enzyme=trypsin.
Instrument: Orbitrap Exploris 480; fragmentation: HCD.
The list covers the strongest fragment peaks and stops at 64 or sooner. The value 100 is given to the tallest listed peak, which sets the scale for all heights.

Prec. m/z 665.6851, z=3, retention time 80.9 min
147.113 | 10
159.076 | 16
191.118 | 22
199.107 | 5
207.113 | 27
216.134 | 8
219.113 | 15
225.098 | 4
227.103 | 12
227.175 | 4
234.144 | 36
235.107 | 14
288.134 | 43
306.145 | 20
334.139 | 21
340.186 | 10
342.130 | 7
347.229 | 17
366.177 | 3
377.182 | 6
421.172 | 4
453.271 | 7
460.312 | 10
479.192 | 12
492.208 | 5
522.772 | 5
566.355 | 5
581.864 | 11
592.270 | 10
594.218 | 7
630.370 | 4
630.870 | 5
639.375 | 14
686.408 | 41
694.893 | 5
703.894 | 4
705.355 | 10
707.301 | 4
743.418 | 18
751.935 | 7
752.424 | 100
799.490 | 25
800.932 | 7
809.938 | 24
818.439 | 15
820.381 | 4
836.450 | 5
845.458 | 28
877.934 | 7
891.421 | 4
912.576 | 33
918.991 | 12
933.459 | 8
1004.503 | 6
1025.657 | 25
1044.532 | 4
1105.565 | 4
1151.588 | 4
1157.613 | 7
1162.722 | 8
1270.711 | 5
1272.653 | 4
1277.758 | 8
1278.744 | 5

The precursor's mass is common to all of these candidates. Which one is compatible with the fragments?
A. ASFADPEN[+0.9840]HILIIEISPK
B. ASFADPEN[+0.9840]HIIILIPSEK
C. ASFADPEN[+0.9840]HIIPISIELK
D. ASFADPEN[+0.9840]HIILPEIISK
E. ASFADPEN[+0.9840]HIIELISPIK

Result: D, ASFADPEN[+0.9840]HIILPEIISK. Ion types: b and y; matched: 18 for A, 18 for B, 17 for C, 20 for D and 17 for E.

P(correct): 0.99
Identified fragments: y(1) (147.11), b(2) (159.08), FA-28 internal (191.12), PE-28 internal (199.11), SF-28 internal (207.11), y(2)-18 (216.13), FA internal (219.11), PE internal (227.10), II internal (227.18), y(2) (234.14), SF internal (235.11), b(3)-18 (288.13), b(3) (306.15), FAD internal (334.14), LPE internal (340.19), DPE internal (342.13), y(3) (347.23), N[+0.9840]HI internal (366.18), b(4) (377.18), SFAD internal (421.17), ILPE internal (453.27), y(4) (460.31), PEN[+0.9840]H internal (479.19), b(5) (492.21), y(10)^2 (581.86), PEN[+0.9840]HI internal (592.27), y(11)-18^2 (630.37), y(11)-18^2 isotope (630.87), y(11)^2 (639.38), y(6) (686.41), y(12)-18^2 (694.89), y(12)^2 (703.89), PEN[+0.9840]HII internal (705.36), y(13)-18^2 (743.42), y(13)^2 (752.42), y(7) (799.49), y(14)-18^2 (800.93), y(14)^2 (809.94), y(15)-18^2 (836.45), y(15)^2 (845.46), y(8) (912.58), y(16)^2 (918.99), y(9) (1025.66), y(10) (1162.72)